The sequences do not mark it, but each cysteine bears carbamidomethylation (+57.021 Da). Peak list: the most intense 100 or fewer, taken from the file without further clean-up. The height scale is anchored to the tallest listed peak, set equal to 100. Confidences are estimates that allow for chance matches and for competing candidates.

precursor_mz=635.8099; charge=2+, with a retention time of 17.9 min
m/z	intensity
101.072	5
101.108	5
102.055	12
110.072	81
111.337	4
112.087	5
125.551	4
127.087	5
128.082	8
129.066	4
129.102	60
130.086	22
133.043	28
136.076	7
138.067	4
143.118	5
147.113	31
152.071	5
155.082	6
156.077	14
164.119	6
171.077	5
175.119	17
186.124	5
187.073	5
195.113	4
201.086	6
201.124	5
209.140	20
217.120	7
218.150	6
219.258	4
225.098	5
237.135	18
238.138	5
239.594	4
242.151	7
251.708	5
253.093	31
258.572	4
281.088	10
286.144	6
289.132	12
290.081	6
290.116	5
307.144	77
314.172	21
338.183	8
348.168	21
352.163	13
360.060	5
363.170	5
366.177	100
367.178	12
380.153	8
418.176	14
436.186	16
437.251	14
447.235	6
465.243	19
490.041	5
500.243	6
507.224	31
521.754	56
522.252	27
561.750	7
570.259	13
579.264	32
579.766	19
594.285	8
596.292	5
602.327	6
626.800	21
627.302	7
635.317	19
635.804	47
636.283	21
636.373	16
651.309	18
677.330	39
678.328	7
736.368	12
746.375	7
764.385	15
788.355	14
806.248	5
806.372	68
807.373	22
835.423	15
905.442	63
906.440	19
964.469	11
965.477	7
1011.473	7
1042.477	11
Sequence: IDHVEGLAECK (0.99)
Modifications: only the fixed ones
Precursor error: +2.3 ppm
Protein match: 4Fe-4S binding domain protein (ANACAC_03651, B0MJ46)
Stretches of unproven order: none
Matched peaks:
| m/z | ion |
|---|---|
| 366.18 | b3 |
| 110.07 | Imm-H |
| 307.14 | y2 |
| 806.37 | y7 |
| 905.44 | y8 |
| 129.10 | y1-H2O |
| 521.75 | y9^2 |
| 635.80 | parent^2 |
| 677.33 | y6 |
| 579.26 | y10^2 |
| 147.11 | y1 |
| 253.09 | int DH |
| 507.22 | y4 |
| 133.04 | Imm-C(cam) |
| 522.25 | y9^2 iso1 |
| 130.09 | y1-NH3 |
| 807.37 | y7 iso1 |
| 626.80 | parent-H2O^2 |
| 348.17 | b3-H2O |
| 314.17 | int LAE |
| 209.14 | int HV-CO |
| 906.44 | y8 iso1 |
| 579.77 | y10^2 iso1 |
| 465.24 | b4 |
| 237.14 | int HV |
| 651.31 | b6 |
| 436.19 | y3 |
| 764.39 | b7 |
| 835.42 | b8 |
| 788.36 | y7-H2O |
| 418.18 | y3-H2O |
| 437.25 | a4 |
| 352.16 | int DHV |
| 570.26 | y10-H2O^2 |
| 102.06 | Imm-E |
| 289.13 | y2-H2O |
| 367.18 | b3 iso1 |
| 964.47 | b9 |
| 594.29 | b5 |
| 338.18 | a3 |
| 678.33 | y6 iso1 |
| 242.15 | int GLA |
| 965.48 | b9 iso1 |
| 746.38 | b7-H2O |
| 627.30 | parent-H2O^2 iso1 |
| 201.09 | int AE |
| 447.24 | b4-H2O |
| 290.08 | int EC |
| 101.11 | Imm-K |
| 201.12 | a2 |
| 187.07 | int EG |
| 290.12 | y2-NH3 |
| 225.10 | int DH-CO |
| 238.14 | int HV iso1 |

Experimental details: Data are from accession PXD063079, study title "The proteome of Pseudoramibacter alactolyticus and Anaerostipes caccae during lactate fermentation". The study's record names Anaerostipes caccae and Pseudoramibacter alactolyticus. Recorded for this sample: material: cells; time: mid-exponential phase. Proteins were cut into peptides with trypsin. Spectra were acquired by HCD fragmentation; the instrument was Q Exactive.